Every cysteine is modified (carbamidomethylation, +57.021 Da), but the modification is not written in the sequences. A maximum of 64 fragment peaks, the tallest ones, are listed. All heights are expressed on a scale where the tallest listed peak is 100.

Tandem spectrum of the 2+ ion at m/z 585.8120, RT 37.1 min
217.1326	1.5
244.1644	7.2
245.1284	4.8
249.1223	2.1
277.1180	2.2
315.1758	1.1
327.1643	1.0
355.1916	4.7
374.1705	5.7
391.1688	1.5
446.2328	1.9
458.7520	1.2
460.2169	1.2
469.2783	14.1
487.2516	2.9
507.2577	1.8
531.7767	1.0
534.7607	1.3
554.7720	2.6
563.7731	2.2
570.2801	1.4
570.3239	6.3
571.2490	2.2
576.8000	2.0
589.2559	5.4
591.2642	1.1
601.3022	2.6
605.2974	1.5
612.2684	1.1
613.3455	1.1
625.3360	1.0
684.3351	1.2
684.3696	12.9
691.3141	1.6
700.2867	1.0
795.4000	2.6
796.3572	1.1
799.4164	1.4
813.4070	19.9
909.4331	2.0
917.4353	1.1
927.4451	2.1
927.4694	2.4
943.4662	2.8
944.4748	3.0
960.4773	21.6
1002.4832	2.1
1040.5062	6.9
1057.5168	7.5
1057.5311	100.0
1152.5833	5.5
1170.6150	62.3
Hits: {"LPFENTPQPK": "very strong"}
Modifications: none; Chemical formula: C54H83N13O16; Mass error: +1.2 ppm; Bonds covered: 7 of 9; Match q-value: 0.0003; Protein's organism: Caulobacter vibrioides; Neutral mass: 1169.609 Da
Explained peaks: 217.13 int(PF-CO), 244.16 y2+, 245.13 int(PF), 249.12 int(FE-CO), 277.12 int(FE), 327.16 int(TPQ), 355.19 y3-NH3+, 374.17 int(PFE), 469.28 y4+, 487.25 b4+, 570.32 y5+, 576.80 precursor-H2O++, 601.30 b5+, 684.34 b6-H2O+, 684.37 y6+, 795.40 y7-H2O+, 813.41 y7+, 909.43 b8-H2O+, 927.45 b8+, 943.47 y8-NH3+, 944.47 y8-NH3+ iso1, 960.48 y8+, 1040.51 y9-NH3+, 1057.53 y9+, 1170.62 precursor+

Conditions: Derived from Caulobacter vibrioides NA1000. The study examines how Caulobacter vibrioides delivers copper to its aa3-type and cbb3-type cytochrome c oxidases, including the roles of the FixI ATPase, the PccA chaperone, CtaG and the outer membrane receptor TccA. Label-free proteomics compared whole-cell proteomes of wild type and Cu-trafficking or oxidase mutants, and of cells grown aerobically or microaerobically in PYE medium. Sample conditions: strain: NA1000; material: whole cells. Proteins were cut into peptides with trypsin. The experiment used timsTOF Pro as its mass spectrometer.